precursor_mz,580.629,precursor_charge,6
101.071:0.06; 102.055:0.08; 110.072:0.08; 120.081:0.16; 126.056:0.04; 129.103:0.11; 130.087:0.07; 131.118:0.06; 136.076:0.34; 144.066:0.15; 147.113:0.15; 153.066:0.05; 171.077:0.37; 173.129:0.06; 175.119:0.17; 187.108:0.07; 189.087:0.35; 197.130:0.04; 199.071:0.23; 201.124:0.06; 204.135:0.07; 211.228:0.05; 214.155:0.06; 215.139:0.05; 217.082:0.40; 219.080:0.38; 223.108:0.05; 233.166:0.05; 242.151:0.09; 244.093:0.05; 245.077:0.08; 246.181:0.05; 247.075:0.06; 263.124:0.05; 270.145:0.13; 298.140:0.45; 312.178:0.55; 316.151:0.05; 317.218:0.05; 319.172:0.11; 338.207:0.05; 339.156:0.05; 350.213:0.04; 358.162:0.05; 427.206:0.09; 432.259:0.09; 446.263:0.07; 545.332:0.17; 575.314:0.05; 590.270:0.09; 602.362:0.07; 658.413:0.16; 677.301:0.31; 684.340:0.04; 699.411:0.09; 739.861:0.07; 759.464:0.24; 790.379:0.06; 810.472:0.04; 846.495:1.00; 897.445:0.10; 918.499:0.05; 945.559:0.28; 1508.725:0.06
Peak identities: Q immonium = 101.071, E immonium = 102.055, H immonium = 110.072, F immonium = 120.081, Y immonium = 136.076, y1 = 175.119, a2 = 214.155, b2 = 242.151, y2 = 312.178, b3-NH3 = 338.207, y5(2+) = 339.156, int(IDE) = 358.162, y3 = 427.206, y4 = 590.270, y5 = 677.301, y6 = 790.379
Top hit: IQLRPVAIDEERFENRPMM[Oxidation]YIALSYDHR
Estimated confidence: possible
Lower-ranked matches: IQLRPVAIDEERFENRPM[Oxidation]MYIALSYDHR (unlikely)
Source protein: Dihydrolipoyllysine-residue succinyltransferase component of 2-oxoglutarate dehydrogenase complex (odhB, P16263) | Location: 362-389 | Organism: Bacillus subtilis | Precursor neutral mass: 3477.730 Da

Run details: The sample was prepared from Bacillus subtilis subsp. subtilis str. 168. Conditions of this sample: strain: 168. Protease for the digest: trypsin. These spectra were measured on Q Exactive.